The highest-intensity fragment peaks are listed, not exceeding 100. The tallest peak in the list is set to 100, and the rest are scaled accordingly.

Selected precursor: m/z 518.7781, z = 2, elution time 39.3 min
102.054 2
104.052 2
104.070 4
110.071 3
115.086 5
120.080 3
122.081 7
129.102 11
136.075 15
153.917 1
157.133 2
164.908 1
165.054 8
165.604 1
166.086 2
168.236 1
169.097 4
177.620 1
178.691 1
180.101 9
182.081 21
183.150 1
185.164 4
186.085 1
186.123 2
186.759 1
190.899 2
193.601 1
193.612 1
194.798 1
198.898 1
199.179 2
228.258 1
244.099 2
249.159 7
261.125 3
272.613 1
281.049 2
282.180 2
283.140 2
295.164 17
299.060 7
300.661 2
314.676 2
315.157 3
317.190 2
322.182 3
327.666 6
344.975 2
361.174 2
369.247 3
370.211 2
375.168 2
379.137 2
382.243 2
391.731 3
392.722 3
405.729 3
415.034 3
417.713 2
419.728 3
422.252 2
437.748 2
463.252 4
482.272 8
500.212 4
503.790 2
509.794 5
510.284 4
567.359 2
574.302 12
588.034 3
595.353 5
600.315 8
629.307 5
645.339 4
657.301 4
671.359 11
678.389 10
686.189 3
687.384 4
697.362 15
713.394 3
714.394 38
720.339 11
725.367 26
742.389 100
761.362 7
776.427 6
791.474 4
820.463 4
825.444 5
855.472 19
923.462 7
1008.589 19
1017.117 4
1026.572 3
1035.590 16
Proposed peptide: IM[Oxidation]KANPALY
Probability: 99%
Other contenders: none
Molecular formula: C47H77N11O13S; Calculated mass: 1035.5423 Da; Error: -0.6 ppm; Matched intensity: 52%; Bond coverage: 6 of 8; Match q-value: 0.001
Fragment matches:
742.389 b7
714.394 a7
725.367 b7-NH3
182.081 y1
855.472 b8
295.164 y2
136.075 imm(Y)
574.302 b5
671.359 b6
678.389 b7-CH4SO
923.462 y8
327.666 b6-NH3 2+
776.427 y7
791.474 b8-CH4SO
463.252 y4
169.097 int PA
419.728 b8-NH3 2+
261.125 b2
282.180 int PAL
283.140 int ANP
104.052 imm(M)
186.085 int AN

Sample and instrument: Sample conditions: organism: Homo sapiens infected with Mycobacterium bovis BCG; strain: THP-1; material: macrophage-like cells (PMA-differentiated); treatment: infection with BCG-GFP; extract: HLA class I-bound peptides (W6/32 immunoprecipitation); fraction: pooled odd HPLC fractions. Prep note: protease digestion skipped. Instrument | Orbitrap Fusion Lumos.